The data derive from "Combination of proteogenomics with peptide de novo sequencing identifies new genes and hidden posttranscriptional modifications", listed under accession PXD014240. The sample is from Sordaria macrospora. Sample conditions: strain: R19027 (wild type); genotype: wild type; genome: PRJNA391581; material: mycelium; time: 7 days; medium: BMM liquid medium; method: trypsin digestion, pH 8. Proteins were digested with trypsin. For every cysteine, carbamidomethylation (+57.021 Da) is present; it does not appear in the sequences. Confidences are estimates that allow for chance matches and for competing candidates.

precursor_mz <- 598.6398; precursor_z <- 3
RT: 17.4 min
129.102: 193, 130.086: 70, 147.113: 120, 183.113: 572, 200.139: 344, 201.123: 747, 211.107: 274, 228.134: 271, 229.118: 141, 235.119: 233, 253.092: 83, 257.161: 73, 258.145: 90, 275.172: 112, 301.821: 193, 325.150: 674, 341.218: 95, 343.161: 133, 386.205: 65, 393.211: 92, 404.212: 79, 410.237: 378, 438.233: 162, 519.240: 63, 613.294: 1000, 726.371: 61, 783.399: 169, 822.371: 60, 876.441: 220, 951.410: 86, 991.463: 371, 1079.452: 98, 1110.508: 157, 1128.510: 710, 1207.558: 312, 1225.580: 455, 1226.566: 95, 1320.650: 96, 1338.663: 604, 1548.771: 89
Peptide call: EVNILPHDTQKDEQK
Confidence: 0.99
Chemical formula: C76H124N22O28; Precursor error: +1.1 ppm; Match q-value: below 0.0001
Peaks accounted for: 129.102: y1-18; 130.086: y1-17; 147.113: y1; 200.139: NI-28 internal; 201.123: a2; 211.107: b2-18; 228.134: NI internal; 229.118: b2; 235.119: PH internal; 253.092: HD internal; 257.161: y2-18; 258.145: y2-17; 275.172: y2; 325.150: b3-18; 341.218: NIL internal; 343.161: b3; 386.205: y3-18; 404.212: y3; 438.233: b4-18; 519.240: y4; 613.294: y10(2+); 726.371: y12(2+); 783.399: y13(2+); 876.441: y7; 991.463: y8; 1110.508: y9-18; 1207.558: y10-18; 1225.580: y10; 1320.650: y11-18; 1338.663: y11; 1548.771: y13-17